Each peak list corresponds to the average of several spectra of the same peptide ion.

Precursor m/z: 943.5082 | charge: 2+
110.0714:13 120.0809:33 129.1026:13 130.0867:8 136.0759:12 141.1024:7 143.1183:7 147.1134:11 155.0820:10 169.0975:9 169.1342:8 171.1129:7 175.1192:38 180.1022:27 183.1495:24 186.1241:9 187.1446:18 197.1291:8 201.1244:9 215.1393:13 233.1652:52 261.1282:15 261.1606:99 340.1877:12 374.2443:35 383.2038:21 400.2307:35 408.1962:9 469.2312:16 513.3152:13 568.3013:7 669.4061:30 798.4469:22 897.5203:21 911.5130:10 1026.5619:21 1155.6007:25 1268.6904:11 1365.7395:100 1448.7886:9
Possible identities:
#1 LFLM[Oxidation]PLEEVEGVLPGAR (confidence 0.99)
Chemical formula: C86H140N20O25S | Calculated monoisotopic mass: 1885.0019 Da | Species: Escherichia coli
Fragment ions:
y(1): 175.1192
y(4): 400.2307
y(5): 513.3152
y(7): 669.4061
y(8): 798.4469
y(9): 897.5203
y(10): 1026.5619
y(11): 1155.6007
y(12): 1268.6904
y(13): 1365.7395
b(2): 261.1606
b(3): 374.2443
y(4)-NH3: 383.2038
y(14)-CH4SO: 1448.7886
a(2): 233.1652
p-CH4SO(2+): 911.5130
int PG: 155.0820
int LM[Oxidation]: 261.1282
int PLE: 340.1877
int FLM[Oxidation]: 408.1962
int PLEE: 469.2312
int PLEEV: 568.3013
imm F: 120.0809

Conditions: The sample material stems from Escherichia coli. Note that fragmentation was by HCD.